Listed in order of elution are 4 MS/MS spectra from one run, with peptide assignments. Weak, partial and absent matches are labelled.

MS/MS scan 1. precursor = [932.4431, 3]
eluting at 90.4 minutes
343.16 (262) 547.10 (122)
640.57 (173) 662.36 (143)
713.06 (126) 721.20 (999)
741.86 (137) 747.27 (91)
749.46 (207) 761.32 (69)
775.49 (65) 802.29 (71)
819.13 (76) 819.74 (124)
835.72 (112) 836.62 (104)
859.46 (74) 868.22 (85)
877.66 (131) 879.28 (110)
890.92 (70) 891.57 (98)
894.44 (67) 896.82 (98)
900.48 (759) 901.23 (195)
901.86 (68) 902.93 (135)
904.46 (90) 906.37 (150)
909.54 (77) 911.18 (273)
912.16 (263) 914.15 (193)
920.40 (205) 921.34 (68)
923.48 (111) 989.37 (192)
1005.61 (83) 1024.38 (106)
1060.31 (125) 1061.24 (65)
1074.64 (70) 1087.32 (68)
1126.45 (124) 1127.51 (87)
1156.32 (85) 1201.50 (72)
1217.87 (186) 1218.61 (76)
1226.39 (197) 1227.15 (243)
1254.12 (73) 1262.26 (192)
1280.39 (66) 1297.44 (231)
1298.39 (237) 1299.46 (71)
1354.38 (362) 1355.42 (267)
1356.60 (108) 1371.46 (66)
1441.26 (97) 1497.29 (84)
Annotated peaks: y3 = 343.16, y7 = 747.27, y11 = 989.37, y12 = 1060.31, y16++ = 721.20, y17++ = 749.46, y19++ = 835.72, b10 = 1297.44, b11 = 1354.38, b15++ = 868.22, b22++ = 1126.45, b25++ = 1262.26, b5-NH3 = 819.13, b10-NH3 = 1280.39, b16-H2O++ = 894.44, y21++ or y10-H2O = 914.15, b7 or b20++ = 1024.38, b9 or b24++ = 1226.39, y12 M+1 = 1061.24, b10 M+1 = 1298.39, b11 M+1 = 1355.42
Best candidate: [TMT6plex]-SMFLQMGTTAGPPGEAGGGAGM[Oxidation]AEAPR selected as M+1 [good]

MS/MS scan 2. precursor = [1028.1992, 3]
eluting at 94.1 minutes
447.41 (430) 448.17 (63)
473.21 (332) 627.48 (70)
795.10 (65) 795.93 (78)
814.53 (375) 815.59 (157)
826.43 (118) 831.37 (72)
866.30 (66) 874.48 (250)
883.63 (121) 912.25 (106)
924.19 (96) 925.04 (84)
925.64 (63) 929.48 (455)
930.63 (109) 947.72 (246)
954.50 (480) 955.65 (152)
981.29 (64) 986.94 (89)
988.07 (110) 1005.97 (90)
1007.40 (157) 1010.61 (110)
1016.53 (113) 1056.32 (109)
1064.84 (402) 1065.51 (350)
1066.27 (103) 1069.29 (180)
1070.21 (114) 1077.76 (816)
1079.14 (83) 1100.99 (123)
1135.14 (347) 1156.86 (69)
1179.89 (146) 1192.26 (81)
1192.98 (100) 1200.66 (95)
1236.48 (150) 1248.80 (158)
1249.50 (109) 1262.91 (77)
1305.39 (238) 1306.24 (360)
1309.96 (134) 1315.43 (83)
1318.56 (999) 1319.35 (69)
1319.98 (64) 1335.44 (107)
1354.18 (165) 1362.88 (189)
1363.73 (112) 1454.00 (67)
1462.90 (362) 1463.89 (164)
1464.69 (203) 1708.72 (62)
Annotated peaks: y2 = 447.41, y5 = 826.43, y6 = 883.63, y7 = 954.50, y11++ = 831.37, y12++ = 874.48, y13++ = 924.19, y14++ = 1005.97, y16++ = 1077.76, y17++ = 1135.14, y18++ = 1192.98, y19++ = 1249.50, b2 = 473.21, b5 = 814.53, b6 = 929.48, b7 = 1016.53, b9 = 1236.48, b10 = 1335.44, b14++ = 1007.40, b15++ = 1064.84, b16++ = 1100.99, b18++ = 1179.89, b20++ = 1318.56, b15-H2O++ or b8-NH3 = 1056.32, b21++ or y21-H2O++ = 1354.18, b5 M+1 = 815.59, b6 M+1 = 930.63, y7 M+1 = 955.65
Best candidate: [TMT6plex]-QDILDDSGYVSAYK[TMT6plex]N[Deamidated]AGTYDAK[TMT6plex] [firm]

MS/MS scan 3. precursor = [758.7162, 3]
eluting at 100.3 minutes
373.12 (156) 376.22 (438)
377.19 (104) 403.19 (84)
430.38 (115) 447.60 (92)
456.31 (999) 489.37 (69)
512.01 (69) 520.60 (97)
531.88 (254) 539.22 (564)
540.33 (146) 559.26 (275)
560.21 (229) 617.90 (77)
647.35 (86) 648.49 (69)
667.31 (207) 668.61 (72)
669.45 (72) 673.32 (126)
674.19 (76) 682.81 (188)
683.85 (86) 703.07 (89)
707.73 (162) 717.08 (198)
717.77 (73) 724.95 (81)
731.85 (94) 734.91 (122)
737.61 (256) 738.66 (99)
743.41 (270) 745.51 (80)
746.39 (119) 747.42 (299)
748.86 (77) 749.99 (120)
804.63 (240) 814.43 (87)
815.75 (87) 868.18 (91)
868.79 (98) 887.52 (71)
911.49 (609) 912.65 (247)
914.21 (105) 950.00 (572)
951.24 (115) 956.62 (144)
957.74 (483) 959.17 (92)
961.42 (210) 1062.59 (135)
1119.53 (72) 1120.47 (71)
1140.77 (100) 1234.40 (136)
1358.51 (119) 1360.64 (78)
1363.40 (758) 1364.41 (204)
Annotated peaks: y1 = 376.22, y2 = 539.22, y3 = 667.31, y4 = 814.43, y5 = 911.49, y5++ = 456.31, b6 = 961.42, b7 = 1062.59, b7++ = 531.88, b8 = 1119.53, b9 = 1234.40, b9++ = 617.90, b10 = 1363.40, b12++ = 804.63, b13++ = 868.79, b14++ = 950.00, b10-H2O++ = 673.32, y1 M+1 = 377.19, y2 M+1 = 540.33, y5 M+1 = 912.65, b10 M+1 = 1364.41
Best candidate: [TMT6plex]-TC[Carbamidomethyl]LLN[Deamidated]ETGDEPFQYK[TMT6plex] [good]

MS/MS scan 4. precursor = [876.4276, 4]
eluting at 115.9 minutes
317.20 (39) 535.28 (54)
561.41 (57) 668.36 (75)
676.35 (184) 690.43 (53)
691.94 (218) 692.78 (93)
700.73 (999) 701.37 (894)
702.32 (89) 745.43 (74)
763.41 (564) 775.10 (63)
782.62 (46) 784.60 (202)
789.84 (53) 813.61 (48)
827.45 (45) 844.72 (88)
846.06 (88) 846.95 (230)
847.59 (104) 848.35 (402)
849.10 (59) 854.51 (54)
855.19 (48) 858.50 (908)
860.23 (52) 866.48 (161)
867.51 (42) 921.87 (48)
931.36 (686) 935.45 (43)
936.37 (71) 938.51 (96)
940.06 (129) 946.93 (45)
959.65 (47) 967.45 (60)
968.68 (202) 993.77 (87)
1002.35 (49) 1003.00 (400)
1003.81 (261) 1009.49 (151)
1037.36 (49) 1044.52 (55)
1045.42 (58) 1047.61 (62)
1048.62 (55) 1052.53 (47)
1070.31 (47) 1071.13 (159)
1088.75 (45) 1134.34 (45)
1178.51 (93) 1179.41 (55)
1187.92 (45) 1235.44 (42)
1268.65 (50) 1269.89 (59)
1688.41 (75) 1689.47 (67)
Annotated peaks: y6 = 668.36, y8 = 866.48, y9 = 967.45, y14++ = 700.73, y15++ = 784.60, b1 = 317.20, b7 = 935.45, b10 = 1178.51, b16++ = 846.95, b18++ = 940.06, b19++ = 968.68, b25++ = 1268.65, y17-H3PO4++ = 813.61, b18-H2O++ = 931.36, b19-H2O++ = 959.65, b20-H3PO4++ = 1003.00, y8 M+1 = 867.51, b10 M+1 = 1179.41
Best candidate: [TMT6plex]-SPGAFDMSGVGGSLAESVGS[Phospho]PPPAATPTPTPPTR [tentative]; else [TMT6plex]-SPGAFDMSGVGGSLAESVGSPPPAAT[Phospho]PTPTPPTR [speculative]; else [TMT6plex]-SPGAFDMSGVGGSLAESVGSPPPAATPT[Phospho]PTPPTR [speculative]

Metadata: Organisms in this study: Homo sapiens and Mus musculus. The sample: material: hippocampus; tmt channels: Ubqln2 knockout and wild type littermates mixed; method: TMT10-plex SPS-MS3, Orbitrap Fusion; fraction: 2. The digestion used trypsin. Fragmentation was carried out by CID. Fragment m/z values are accurate only to about 0.5.